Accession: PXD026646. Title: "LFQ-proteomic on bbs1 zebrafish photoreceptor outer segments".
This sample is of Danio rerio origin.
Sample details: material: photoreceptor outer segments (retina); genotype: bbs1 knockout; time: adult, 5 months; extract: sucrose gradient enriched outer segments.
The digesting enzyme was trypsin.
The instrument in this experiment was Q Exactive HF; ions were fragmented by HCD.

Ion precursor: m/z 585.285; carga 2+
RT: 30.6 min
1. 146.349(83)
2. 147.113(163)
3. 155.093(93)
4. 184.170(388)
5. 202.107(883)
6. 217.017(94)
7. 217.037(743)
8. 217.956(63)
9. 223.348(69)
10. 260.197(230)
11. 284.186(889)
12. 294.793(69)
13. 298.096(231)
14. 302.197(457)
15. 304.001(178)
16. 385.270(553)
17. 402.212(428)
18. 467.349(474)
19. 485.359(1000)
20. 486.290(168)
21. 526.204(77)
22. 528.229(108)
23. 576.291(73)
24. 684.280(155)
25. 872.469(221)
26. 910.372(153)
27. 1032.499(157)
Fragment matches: {"y1": 147.113, "y2": 260.197, "y4": 486.290, "y8": 872.469, "y9": 1032.499, "b2": 298.096, "b4": 526.204, "b6": 684.280, "b8": 910.372}
Potential peptides:
  HC[Carbamidomethyl]LDGTPELK: confident
Modifications: carbamidomethylation on C2
Formula: C49H80N14O17S
Monoisotopic mass: 1168.5547 Da
Intensity explained: 19%
Bonds covered: 6 of 9
From protein: Glutathione S-transferase omega (gsto1, Q6DHK5)
Measured neutral mass: 1168.555 Da